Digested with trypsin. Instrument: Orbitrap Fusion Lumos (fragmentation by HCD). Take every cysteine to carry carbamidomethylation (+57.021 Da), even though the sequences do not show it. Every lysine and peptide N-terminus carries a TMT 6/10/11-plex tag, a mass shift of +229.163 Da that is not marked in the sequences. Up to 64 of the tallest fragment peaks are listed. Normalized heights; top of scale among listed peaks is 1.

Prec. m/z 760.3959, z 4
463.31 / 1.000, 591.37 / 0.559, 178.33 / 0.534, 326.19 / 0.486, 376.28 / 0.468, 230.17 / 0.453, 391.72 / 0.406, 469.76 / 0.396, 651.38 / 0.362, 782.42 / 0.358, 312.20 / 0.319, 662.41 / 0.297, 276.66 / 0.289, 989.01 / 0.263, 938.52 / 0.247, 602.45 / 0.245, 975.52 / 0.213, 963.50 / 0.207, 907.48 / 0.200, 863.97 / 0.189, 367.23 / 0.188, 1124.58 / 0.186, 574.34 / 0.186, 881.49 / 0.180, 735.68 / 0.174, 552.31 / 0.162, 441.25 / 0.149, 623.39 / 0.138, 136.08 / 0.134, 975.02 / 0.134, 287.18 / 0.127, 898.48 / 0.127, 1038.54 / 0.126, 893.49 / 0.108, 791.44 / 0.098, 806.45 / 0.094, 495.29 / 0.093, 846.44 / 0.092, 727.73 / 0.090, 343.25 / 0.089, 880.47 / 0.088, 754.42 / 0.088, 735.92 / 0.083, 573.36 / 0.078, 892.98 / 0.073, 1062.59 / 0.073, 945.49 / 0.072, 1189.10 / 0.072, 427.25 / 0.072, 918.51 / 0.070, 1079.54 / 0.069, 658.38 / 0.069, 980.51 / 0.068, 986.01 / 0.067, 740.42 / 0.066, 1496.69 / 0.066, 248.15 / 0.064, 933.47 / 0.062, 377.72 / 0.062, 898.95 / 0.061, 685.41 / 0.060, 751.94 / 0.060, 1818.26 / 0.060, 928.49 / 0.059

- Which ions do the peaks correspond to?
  {"y1": 376.28, "y2": 463.31, "y3": 591.37, "y4": 662.41, "y5": 791.44, "y7": 963.50, "y12^2": 892.98, "b1": 367.23, "b2": 495.29, "b2^2": 248.15, "b3": 552.31, "b3^2": 276.66, "b4": 651.38, "b4^2": 326.19, "b5": 782.42, "b5^2": 391.72, "b6": 881.49, "b6^2": 441.25, "b7": 938.52, "b7^2": 469.76, "b11^2": 806.45, "b12^2": 863.97, "b13^2": 907.48, "b14^2": 989.01, "b15^2": 1038.54, "b17^2": 1124.58, "b18^2": 1189.10, "y3-H2O": 573.36, "y3-NH3": 574.34, "y3-H2O^2": 287.18, "y7-H2O": 945.49, "b13-H2O^2": 898.48, "b14-NH3^2": 980.51, "a4": 623.39, "internal GQKD": 658.38, "imm Y": 136.08, "cleaved tag": 230.17, "y12^2 13C": 893.49}

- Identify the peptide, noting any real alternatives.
  1. HQGVMVGMGQKDSYVGDEAQSK | 0.99

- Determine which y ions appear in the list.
  y1, y2, y3, y4, y5, y7 and y12.

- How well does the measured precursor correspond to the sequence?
  Calculation gives m/z 760.3965, hence an error of -0.8 ppm.